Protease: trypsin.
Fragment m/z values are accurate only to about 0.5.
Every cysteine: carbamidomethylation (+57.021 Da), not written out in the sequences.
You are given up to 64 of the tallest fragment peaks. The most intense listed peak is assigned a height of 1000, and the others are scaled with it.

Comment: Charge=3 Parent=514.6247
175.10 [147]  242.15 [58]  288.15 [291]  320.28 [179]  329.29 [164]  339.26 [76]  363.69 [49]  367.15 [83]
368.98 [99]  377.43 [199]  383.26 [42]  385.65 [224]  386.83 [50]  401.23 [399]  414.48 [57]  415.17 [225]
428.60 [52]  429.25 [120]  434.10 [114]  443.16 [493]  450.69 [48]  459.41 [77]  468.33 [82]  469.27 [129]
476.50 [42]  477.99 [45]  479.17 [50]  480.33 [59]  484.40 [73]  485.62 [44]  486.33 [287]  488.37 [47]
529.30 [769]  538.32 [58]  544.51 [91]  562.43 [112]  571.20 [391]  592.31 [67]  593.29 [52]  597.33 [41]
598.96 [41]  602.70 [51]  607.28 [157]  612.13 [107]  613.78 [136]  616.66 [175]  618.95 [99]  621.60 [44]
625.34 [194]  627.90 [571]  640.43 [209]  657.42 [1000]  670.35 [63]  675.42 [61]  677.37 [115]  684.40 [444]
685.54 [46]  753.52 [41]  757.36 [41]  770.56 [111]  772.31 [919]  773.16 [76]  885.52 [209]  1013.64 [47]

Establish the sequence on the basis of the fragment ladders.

The neutral mass of the precursor (m/z 514.6247, 3+) is 1540.852 Da.

Starting from water plus a proton (19.018), the y series reads from the C-terminus:
y1 175.10: +156.08 = R
y2 288.15: +113.05 = L/I
y3 401.23: +113.08 = L/I
y4 529.30: +128.07 = K/Q
y5 657.42: +128.12 = K/Q
y6 770.56: +113.14 = L/I
Mass difference, last y ion to MH+: 771.30 = an unassigned stretch

b-ion ladder, read starting at the N-terminus, from a single proton (1.007):
b 538.32: +537.31 = an unassigned stretch
b 625.34: +87.02 = S
b 772.31: +146.97 = F
b 885.52: +113.21 = L/I
b 1013.64: +128.12 = K/Q

What the steps support is {537.31}SFL(K/Q)(K/Q)LLR; they leave the rest open. L is written for L/I.

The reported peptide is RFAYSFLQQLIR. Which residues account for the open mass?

The gap of 537.31 is RFAY, calculated 537.270.
The whole peptide comes to 1540.851 Da, against 1540.852 measured.

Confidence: very strong
Assignments:
ion	m/z
y1	175.10
y2	288.15
y5 2+	329.29
y3-H2O	383.26
y6 2+	385.65
y3	401.23
b7 2+	443.16
y7 2+	459.41
y4	529.30
b4	538.32
b9-H2O 2+	562.43
b9 2+	571.20
a5	597.33
b5-H2O	607.28
b10-H2O 2+	618.95
b5	625.34
b10 2+	627.90
y5-NH3	640.43
y5	657.42
b11-H2O 2+	675.42
b11 2+	684.40
y6	770.56
b6	772.31
b6 13C	773.16
b7	885.52
b8	1013.64